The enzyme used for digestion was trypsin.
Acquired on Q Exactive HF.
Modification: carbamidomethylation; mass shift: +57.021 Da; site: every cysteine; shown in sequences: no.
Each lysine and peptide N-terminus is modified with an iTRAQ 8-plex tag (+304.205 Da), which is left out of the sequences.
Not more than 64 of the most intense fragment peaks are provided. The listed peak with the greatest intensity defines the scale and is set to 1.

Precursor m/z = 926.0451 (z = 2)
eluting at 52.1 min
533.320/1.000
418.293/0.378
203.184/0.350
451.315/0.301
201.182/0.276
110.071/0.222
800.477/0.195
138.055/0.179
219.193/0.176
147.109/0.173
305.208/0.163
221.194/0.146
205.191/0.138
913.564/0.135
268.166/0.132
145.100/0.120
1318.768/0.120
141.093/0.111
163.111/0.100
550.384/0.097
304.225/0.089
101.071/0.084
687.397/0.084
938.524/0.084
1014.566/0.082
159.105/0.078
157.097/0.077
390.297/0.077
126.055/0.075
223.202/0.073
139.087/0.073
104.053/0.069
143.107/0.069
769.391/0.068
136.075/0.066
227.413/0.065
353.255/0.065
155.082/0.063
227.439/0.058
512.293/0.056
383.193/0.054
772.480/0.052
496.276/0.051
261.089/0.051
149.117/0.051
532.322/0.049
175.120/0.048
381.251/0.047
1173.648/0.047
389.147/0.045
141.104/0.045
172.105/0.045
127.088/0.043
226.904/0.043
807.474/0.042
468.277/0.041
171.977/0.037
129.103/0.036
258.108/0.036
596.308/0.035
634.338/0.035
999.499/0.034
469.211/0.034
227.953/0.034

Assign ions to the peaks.
imm Q 101.071
imm M 104.053
internal PGL 268.166
internal PGLI 381.251
internal DPGL 383.193
internal MEQ 389.147
a1 390.297
b1 418.293
y1 451.315
b2 533.320
y2 550.384
b4 687.397
a5 772.480
b5 800.477
y4 807.474
b6 913.564
y5 938.524
b8 1173.648
y9 1318.768

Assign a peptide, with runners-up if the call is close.
LDPGLIMEQVK (prob. 99%)

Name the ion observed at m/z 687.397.
Peak m/z 687.397 -> b4: the first 4 residues (LDPG), charge 1+.

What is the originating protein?
Mitochondrial import inner membrane translocase subunit (TIMM13, A0A452DPD8), residues 17 to 27.